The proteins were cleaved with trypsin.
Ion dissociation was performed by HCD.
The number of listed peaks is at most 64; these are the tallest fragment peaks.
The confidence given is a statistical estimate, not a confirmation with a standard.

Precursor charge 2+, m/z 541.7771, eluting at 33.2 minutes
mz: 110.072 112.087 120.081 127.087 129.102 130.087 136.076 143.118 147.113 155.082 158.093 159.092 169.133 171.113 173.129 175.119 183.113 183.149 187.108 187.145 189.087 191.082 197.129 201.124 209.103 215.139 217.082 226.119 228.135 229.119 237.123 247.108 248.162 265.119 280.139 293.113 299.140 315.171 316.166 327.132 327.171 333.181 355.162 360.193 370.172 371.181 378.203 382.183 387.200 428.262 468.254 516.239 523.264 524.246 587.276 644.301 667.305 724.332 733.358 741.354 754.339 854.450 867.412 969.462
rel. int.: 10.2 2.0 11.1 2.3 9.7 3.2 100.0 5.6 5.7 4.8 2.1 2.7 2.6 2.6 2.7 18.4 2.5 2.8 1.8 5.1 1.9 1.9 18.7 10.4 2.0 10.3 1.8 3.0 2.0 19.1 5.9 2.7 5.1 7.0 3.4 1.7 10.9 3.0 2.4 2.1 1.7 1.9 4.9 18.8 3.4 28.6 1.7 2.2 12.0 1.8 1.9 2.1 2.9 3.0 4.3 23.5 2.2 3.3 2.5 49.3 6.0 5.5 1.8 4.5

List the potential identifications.
IDLPGAEPDR
Estimated confidence: near certain, 99%

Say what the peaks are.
[(112.087, "Imm-R-17"), (158.093, "y1-17"), (175.119, "y1"), (201.124, "a2"), (226.119, "internal-PGA"), (229.119, "b2"), (355.162, "internal-PGAE"), (370.172, "y3-17"), (371.181, "y7^2"), (387.200, "y3"), (516.239, "y4"), (587.276, "y5"), (644.301, "y6"), (724.332, "y7-17"), (741.354, "y7"), (969.462, "y9")]

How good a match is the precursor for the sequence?
The calculated value is m/z 541.7775, and the resulting error is -0.7 ppm.

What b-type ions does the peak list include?
b2.